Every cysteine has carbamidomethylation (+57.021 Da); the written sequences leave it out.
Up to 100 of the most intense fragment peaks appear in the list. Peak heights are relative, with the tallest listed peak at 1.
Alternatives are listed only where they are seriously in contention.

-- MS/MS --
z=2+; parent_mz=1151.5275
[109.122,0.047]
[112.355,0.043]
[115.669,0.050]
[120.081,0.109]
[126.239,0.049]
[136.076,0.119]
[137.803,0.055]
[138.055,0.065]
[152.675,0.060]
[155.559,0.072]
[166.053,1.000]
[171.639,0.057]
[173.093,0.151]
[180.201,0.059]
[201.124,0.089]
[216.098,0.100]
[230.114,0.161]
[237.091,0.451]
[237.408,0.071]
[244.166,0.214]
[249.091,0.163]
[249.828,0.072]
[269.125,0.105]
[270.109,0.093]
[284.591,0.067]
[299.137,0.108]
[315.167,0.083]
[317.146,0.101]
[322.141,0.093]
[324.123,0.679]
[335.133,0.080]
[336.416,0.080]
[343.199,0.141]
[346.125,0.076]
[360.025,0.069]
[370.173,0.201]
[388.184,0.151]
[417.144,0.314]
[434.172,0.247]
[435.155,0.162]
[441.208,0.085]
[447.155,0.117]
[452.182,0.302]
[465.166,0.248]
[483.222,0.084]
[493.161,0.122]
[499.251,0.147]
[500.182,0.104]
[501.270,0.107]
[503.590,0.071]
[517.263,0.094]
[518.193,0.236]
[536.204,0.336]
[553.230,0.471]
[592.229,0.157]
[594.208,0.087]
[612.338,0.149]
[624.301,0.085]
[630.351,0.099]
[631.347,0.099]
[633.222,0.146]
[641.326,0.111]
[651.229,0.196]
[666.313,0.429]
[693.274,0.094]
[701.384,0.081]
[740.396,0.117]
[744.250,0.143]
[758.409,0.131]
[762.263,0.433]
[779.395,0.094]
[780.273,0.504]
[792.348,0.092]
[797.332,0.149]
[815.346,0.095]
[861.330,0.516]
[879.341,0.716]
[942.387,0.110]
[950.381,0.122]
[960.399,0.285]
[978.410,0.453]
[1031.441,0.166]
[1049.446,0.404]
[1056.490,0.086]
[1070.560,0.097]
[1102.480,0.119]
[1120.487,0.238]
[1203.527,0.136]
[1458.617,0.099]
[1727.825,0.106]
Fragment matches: 166.05 (y(1)), 173.09 (y(2)-64), 201.12 (internal SI), 216.10 (internal TN), 230.11 (internal TQ), 237.09 (y(2)), 249.09 (internal TM[+15.9949]), 270.11 (b(3)-18), 299.14 (internal TTN-18), 315.17 (internal NSI), 317.15 (internal TTN), 324.12 (y(3)), 343.20 (internal LTQ), 346.13 (internal TDE), 388.18 (y(4)-64), 417.14 (b(4)-18), 434.17 (y(4)-18), 435.16 (b(4)), 452.18 (y(4)), 465.17 (internal TM[+15.9949]TD), 493.16 (internal M[+15.9949]TDE), 518.19 (b(5)-18), 536.20 (b(5)), 553.23 (y(5)), 633.22 (b(6)-18), 651.23 (b(6)), 666.31 (y(6)), 762.26 (b(7)-18), 779.40 (y(7)), 780.27 (b(7)), 815.35 (b(8)-64), 861.33 (b(8)-18), 879.34 (b(8)), 960.40 (b(9)-18), 978.41 (b(9)), 1031.44 (b(10)-18), 1049.45 (b(10)), 1056.49 (b(11)-64), 1102.48 (b(11)-18), 1120.49 (b(11)), 1203.53 (b(12)-18)
Possible peptides: {"DATM[+15.9949]TDEVVAATTNSILTQSAM[+15.9949]": "99%"}
Modifications: oxidation on M4 and oxidation on M22; Formula: C92H156N24O40S2; Error: +2.3 ppm; Cleavages seen: 15 of 21; Precursor neutral mass: 2301.040 Da

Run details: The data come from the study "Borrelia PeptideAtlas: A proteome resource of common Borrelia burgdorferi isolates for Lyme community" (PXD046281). The material is from Borreliella burgdorferi. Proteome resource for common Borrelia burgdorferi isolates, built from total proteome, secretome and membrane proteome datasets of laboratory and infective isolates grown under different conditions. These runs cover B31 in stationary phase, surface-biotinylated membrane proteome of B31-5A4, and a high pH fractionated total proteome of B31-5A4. The sample: run type: fraction series; strain: B31-5A4; extract: total proteome, high pH reversed-phase fractionation; fraction: fraction 1.